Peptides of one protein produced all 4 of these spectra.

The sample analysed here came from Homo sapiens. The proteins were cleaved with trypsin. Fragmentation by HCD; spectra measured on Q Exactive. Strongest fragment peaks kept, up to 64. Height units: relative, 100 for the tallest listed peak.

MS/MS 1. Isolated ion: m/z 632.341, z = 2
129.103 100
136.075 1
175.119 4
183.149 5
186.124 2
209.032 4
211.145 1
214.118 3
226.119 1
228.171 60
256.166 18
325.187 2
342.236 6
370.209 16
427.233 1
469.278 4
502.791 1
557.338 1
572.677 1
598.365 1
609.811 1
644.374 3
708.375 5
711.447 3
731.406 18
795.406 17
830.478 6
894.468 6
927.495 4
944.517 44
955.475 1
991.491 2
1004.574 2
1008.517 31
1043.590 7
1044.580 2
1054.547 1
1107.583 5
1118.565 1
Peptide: [+57.0215]-VVNVSSIM[+15.9949]SVR (85%)
Peak assignments: 129.10 a(1); 175.12 y(1); 186.12 int(VN-CO); 214.12 int(VN); 228.17 a(2); 256.17 b(2); 370.21 b(3); 469.28 b(4); 557.34 y(5)-CH4SO; 644.37 y(6)-CH4SO; 708.38 y(6); 731.41 y(7)-CH4SO; 795.41 y(7); 830.48 y(8)-CH4SO; 894.47 y(8); 944.52 y(9)-CH4SO; 991.49 y(9)-NH3; 1008.52 y(9); 1043.59 y(10)-CH4SO; 1107.58 y(10)

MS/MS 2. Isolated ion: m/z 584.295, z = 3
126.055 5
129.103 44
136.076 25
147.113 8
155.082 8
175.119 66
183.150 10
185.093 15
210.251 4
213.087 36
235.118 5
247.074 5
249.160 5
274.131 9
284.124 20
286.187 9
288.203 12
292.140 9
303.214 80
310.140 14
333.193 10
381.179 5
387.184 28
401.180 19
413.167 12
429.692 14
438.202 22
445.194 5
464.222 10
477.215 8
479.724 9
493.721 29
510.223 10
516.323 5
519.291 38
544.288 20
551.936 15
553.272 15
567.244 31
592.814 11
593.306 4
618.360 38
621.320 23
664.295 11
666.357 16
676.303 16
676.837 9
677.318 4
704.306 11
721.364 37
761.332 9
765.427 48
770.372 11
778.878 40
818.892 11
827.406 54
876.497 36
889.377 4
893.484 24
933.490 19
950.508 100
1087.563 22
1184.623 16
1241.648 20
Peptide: PPDAEGPHGQFVSEKR (90%)
Peak assignments: 155.08 int(GP); 175.12 y(1); 185.09 int(PD-CO); 213.09 int(PD); 235.12 int(PH); 284.12 int(PDA); 286.19 y(2)-NH3; 292.14 int(GPH); 303.21 y(2); 310.14 b(3); 381.18 b(4); 401.18 b(8)++; 413.17 int(PDAE); 429.69 b(9)++; 493.72 b(10)++; 510.22 b(5); 519.29 y(4); 544.29 y(9)++; 551.94 y(15)+++; 567.24 b(6); 592.81 y(10)++; 618.36 y(5); 621.32 y(11)++; 664.30 b(7); 676.84 y(12)-H2O++; 721.36 y(13)++; 765.43 y(6); 770.37 y(14)-NH3++; 778.88 y(14)++; 818.89 y(15)-NH3++; 827.41 y(15)++; 893.48 y(7); 933.49 y(8)-NH3; 950.51 y(8); 1087.56 y(9); 1184.62 y(10); 1241.65 y(11)

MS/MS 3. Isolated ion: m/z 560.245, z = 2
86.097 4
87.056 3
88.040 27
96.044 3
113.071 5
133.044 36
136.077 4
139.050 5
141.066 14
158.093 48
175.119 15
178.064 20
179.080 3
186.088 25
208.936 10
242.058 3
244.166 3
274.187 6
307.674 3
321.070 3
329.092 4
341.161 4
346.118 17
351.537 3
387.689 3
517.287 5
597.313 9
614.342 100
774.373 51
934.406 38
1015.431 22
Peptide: NAC[+57.0215]C[+57.0215]PGWVR (99%)
Peak assignments: 87.06 a(1); 133.04 C(cam) immonium; 158.09 a(2); 175.12 y(1); 186.09 b(2); 274.19 y(2); 307.67 y(5)++; 321.07 int(C[+57.0215]C[+57.0215]); 329.09 b(3)-NH3; 341.16 int(PGW); 346.12 b(3); 387.69 y(6)++; 517.29 y(4); 597.31 y(5)-NH3; 614.34 y(5); 774.37 y(6); 934.41 y(7)

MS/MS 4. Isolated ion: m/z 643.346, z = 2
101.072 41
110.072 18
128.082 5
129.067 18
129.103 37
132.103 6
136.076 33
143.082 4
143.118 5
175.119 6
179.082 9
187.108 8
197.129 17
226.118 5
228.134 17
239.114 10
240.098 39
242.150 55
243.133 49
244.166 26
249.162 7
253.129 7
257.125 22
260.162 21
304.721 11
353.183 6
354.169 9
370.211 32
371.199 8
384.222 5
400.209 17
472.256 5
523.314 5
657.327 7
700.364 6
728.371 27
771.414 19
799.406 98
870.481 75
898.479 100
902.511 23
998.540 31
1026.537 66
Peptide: DVTRGQAAVQQL (99%)
Peak assignments: 101.07 Q immonium; 132.10 y(1); 143.08 int(AA); 187.11 a(2); 228.13 int(VQ); 242.15 y(2)-H2O; 243.13 y(2)-NH3; 257.13 int(QQ); 260.16 y(2); 370.21 y(3)-H2O; 400.21 b(8)++; 472.26 b(4); 728.37 b(7); 771.41 a(8); 799.41 b(8); 870.48 a(9); 898.48 b(9); 998.54 a(10); 1026.54 b(10)

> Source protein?
Carbonyl reductase [NADPH] 1 (CBR1, P16152).

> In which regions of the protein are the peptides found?
DVTRGQAAVQQL (39-50), VVNVSSIMSVR (135-145), NACCPGWVR (224-232), PPDAEGPHGQFVSEKR (258-273).

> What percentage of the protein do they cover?
Coverage by residue: 48 of 277 (17%).